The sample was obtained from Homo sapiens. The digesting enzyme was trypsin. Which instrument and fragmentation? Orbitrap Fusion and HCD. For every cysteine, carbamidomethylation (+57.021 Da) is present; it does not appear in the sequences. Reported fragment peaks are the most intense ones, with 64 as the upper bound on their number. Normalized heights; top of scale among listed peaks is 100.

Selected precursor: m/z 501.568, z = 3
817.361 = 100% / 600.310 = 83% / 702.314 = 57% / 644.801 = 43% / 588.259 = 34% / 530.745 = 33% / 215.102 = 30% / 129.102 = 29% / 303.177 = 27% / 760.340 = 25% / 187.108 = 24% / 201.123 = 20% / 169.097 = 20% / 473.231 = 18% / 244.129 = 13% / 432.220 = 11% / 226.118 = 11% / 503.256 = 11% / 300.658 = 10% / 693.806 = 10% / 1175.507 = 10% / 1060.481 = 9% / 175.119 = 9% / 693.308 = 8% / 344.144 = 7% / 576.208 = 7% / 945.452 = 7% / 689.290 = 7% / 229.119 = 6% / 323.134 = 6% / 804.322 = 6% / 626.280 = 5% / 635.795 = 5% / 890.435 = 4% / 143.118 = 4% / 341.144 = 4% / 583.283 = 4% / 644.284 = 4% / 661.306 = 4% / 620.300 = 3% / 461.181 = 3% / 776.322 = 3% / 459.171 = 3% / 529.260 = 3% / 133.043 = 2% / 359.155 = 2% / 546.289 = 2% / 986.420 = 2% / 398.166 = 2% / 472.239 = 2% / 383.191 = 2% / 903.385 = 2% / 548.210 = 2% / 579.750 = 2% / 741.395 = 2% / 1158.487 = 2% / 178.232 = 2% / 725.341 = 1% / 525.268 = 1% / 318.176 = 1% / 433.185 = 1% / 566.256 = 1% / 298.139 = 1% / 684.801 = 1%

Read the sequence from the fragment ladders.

Precursor neutral mass is 1501.682 Da (m/z 501.568, charge state 3+).

From the C-terminus, the y series, with water plus one proton (19.018) as its origin:
y1 175.119: +156.101 = R
y2 303.177: +128.058 = Q
y3 432.220: +129.043 = E
y4 503.256: +71.036 = A
y5 600.310: +97.054 = P
y6 760.340: +160.030 = C(+57.02)
y7 817.361: +57.021 = G
y8 945.452: +128.091 = K
y9 1060.481: +115.029 = D
y10 1175.507: +115.026 = D
MH+ minus the last y ion: 327.18 = a gap (residues unknown)

b series read N-terminus first; origin at a proton (1.007):
b2 215.102: +214.095 = a gap (could be D + V, in either order)
b 903.385: +688.283 = a gap (residues unknown)

Between the cleavages of b 215.102 and y 1175.507, by the precursor mass: 113.09 = L/I

Combined: <gap 214.095>LDDKGCPAEQR. These steps give only the mass of each gap. Read L as L or I.

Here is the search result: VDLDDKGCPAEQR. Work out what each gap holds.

The gap of 214.095 is VD, calculated 214.095.
Peptide mass: 1501.683 Da (calculated).

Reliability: confident, 99%
Fragment matches: 175.119 -> y1; 303.177 -> y2; 432.220 -> y3; 503.256 -> y4; 600.310 -> y5; 300.658 -> y5++; 760.340 -> y6; 817.361 -> y7; 945.452 -> y8; 473.231 -> y8++; 1060.481 -> y9; 530.745 -> y9++; 1175.507 -> y10; 588.259 -> y10++; 644.801 -> y11++; 702.314 -> y12++; 215.102 -> b2; 903.385 -> b8; 583.283 -> y5-NH3; 1158.487 -> y10-NH3; 579.750 -> y10-NH3++; 635.795 -> y11-H2O++; 693.308 -> y12-H2O++; 693.806 -> y12-NH3++; 725.341 -> b7-H2O; 187.108 -> a2; 169.097 -> PA internal; 201.123 -> DL-CO internal; 229.119 -> DL internal; 244.129 -> DK internal; 298.139 -> PAE internal; 344.144 -> DLD internal; 359.155 -> DDK internal; 459.171 -> DLDD internal; 461.181 -> DKGC internal; 472.239 -> LDDK internal; 133.043 -> C(cam) immonium